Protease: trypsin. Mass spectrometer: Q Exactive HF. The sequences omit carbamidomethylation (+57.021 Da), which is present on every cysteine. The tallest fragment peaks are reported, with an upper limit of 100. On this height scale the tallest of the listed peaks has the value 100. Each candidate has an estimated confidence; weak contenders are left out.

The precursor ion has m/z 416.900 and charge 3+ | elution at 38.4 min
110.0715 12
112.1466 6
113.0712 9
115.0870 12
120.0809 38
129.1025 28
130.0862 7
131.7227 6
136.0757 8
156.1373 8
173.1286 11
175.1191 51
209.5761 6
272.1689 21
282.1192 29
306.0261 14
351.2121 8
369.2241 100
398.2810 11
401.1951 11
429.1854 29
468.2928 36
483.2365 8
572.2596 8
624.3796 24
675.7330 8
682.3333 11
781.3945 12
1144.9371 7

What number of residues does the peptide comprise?
Length: 12 residues.

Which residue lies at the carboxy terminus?
The residue is arginine (R).

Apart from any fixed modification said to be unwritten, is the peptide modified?
None.

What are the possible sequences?
GSHFPVGVVPPR
Match confidence: 0.99

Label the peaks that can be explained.
175.1191 y1 | 272.1689 y2 | 369.2241 y3 | 468.2928 y4 | 624.3796 y6 | 282.1192 b3 | 429.1854 b4 | 682.3333 b7 | 781.3945 b8 | 351.2121 y3-H2O | 401.1951 a4 | 110.0715 imm H | 120.0809 imm F

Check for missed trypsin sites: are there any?
No missed sites.

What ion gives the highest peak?
The signal at m/z 369.2241 corresponds to y3, namely the last 3 residues (PPR), charge 1+.

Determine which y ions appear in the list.
y1, y2, y3, y4 and y6.

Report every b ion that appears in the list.
b3, b4, b7 and b8.